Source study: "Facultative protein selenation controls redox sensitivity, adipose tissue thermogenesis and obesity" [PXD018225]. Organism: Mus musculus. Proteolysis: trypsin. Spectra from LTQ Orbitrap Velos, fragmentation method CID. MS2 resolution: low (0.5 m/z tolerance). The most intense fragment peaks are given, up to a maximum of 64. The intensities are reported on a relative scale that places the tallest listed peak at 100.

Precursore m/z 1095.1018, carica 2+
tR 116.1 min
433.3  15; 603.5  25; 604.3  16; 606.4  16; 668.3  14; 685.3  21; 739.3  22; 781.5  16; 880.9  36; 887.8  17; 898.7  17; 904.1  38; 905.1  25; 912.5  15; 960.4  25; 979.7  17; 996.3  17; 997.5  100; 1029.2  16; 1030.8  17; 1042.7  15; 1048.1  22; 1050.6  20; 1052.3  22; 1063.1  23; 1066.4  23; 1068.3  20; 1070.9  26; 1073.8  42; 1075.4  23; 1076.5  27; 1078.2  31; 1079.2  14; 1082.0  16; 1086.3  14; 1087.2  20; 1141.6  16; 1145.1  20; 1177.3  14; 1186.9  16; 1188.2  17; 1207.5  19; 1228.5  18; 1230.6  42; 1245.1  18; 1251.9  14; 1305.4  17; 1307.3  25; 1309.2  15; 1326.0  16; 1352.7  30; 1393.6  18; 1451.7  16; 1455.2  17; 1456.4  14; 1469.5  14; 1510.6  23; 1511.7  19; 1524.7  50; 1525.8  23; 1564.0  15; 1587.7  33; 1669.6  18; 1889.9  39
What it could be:
  (tmt)-APC(nem)IVYIDEIDAVGK(tmt)	0.90
Calculated monoisotopic mass: 2188.1855 Da
Precursor mass error: +1.6 ppm
Cleavages seen: 6 of 14
Organism: Mus musculus
Measured neutral mass: 2188.189 Da
Assigned peaks:
433.3  15 = y2; 603.5  25 = y4; 604.3  16 = unassigned; 606.4  16 = unassigned; 668.3  14 = unassigned; 685.3  21 = unassigned; 739.3  22 = b4; 781.5  16 = unassigned; 880.9  36 = unassigned; 887.8  17 = unassigned; 898.7  17 = unassigned; 904.1  38 = unassigned; 905.1  25 = unassigned; 912.5  15 = unassigned; 960.4  25 = y7; 979.7  17 = unassigned; 996.3  17 = unassigned; 997.5  100 = unassigned; 1029.2  16 = unassigned; 1030.8  17 = unassigned; 1042.7  15 = unassigned; 1048.1  22 = unassigned; 1050.6  20 = unassigned; 1052.3  22 = unassigned; 1063.1  23 = unassigned; 1066.4  23 = unassigned; 1068.3  20 = unassigned; 1070.9  26 = unassigned; 1073.8  42 = unassigned; 1075.4  23 = y8; 1076.5  27 = unassigned; 1078.2  31 = unassigned; 1079.2  14 = unassigned; 1082.0  16 = unassigned; 1086.3  14 = unassigned; 1087.2  20 = unassigned; 1141.6  16 = unassigned; 1145.1  20 = unassigned; 1177.3  14 = unassigned; 1186.9  16 = unassigned; 1188.2  17 = unassigned; 1207.5  19 = unassigned; 1228.5  18 = unassigned; 1230.6  42 = unassigned; 1245.1  18 = unassigned; 1251.9  14 = unassigned; 1305.4  17 = unassigned; 1307.3  25 = unassigned; 1309.2  15 = unassigned; 1326.0  16 = unassigned; 1352.7  30 = unassigned; 1393.6  18 = unassigned; 1451.7  16 = unassigned; 1455.2  17 = unassigned; 1456.4  14 = unassigned; 1469.5  14 = unassigned; 1510.6  23 = unassigned; 1511.7  19 = unassigned; 1524.7  50 = unassigned; 1525.8  23 = unassigned; 1564.0  15 = y12; 1587.7  33 = unassigned; 1669.6  18 = unassigned; 1889.9  39 = unassigned